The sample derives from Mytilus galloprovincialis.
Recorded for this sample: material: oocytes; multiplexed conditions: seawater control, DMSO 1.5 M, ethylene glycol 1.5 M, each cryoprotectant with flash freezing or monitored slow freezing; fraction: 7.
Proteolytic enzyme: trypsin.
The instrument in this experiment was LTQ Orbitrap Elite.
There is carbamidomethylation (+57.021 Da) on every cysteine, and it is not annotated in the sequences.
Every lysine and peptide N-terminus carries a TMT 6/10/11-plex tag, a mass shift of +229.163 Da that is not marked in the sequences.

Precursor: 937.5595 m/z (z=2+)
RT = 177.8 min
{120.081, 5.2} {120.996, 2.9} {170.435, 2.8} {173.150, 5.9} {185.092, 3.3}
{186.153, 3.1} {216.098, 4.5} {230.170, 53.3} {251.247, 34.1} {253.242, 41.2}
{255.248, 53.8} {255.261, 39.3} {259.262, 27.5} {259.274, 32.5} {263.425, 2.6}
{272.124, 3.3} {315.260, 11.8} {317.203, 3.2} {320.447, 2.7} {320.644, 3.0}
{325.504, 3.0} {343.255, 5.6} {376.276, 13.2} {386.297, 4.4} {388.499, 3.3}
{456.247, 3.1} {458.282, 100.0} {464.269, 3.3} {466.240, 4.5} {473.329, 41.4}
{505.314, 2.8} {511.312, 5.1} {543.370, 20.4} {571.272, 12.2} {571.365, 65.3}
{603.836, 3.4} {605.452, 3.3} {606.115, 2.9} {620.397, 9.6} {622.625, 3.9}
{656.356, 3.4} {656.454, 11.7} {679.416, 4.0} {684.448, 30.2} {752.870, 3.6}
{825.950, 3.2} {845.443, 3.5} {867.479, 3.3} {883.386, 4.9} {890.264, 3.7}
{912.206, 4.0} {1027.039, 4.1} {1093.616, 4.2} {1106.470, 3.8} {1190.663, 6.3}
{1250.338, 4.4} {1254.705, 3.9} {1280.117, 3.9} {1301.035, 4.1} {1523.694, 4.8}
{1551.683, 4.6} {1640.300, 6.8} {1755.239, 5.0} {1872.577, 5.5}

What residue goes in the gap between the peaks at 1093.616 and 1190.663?
They sit 97.047 apart, and that matches proline (P) (residue mass 97.053).

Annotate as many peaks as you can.
y1+ +K (376.276) | y2+ +P (473.329) | y3+ +F (620.397) | y8+ (1093.616) | y9+ +P (1190.663) | b1+ +L (343.255) | b2+ +D (458.282) | b3+ +L (571.365) | b4+ +I (684.448) | b10+ (1254.705) | a1+ (315.260) | a3+ (543.370) | a4+ (656.454) | PS internal (185.092) | PSS internal (272.124) | PSSAL internal (456.247) | PSSALD internal (571.272) | immonium F (120.081) | intact tag (230.170)

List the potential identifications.
#1 LDLIPSSALDFPK: 0.99